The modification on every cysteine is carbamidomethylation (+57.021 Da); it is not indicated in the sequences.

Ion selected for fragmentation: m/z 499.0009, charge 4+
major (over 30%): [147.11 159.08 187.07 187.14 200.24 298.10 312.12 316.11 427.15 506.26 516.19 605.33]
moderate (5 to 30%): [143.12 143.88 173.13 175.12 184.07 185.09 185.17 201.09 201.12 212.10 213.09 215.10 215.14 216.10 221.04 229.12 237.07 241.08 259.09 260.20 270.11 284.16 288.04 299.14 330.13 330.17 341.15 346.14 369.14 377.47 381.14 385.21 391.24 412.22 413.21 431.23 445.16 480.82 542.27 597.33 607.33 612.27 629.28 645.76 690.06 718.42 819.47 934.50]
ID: DAEEAISQTIDTIVDMIK with an M+1 precursor
Assignment confidence: 90%
Mods: none | Share of listed intensity explained: 71% | From protein: Collagen alpha-1(VI) chain (COL6A1, P12109) | Protein positions: 223-240 | Protein's organism: Homo sapiens | Precursor neutral mass: 1991.974 Da (M+1 peak) | Order taken from the database: D1-A2, S7-I10
Labelled peaks: 147.11: y1, 260.20: y2, 391.24: y3, 506.26: y4, 605.33: y5, 718.42: y6, 819.47: y7, 934.50: y8, 187.07: b2, 316.11: b3, 445.16: b4, 516.19: b5, 629.28: b6, 298.10: b3-H2O, 427.15: b4-H2O, 159.08: a2, 173.13: internal IS-CO, 187.14: internal TI-CO, 201.09: internal AE, 201.12: internal IS, 215.10: internal VD, 215.14: internal TI, 216.10: internal SQ, 229.12: internal ID, 241.08: internal EE-H2O, 259.09: internal EE, 312.12: internal AEE-H2O, 330.13: internal AEE, 330.17: internal TID, 346.14: internal VDM

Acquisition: The biological material was derived from Homo sapiens. Sample details: material: high-grade serous ovarian tumour tissue; clinical group: high-grade serous ovarian cancer. Digested with trypsin. Fragmentation mode: HCD.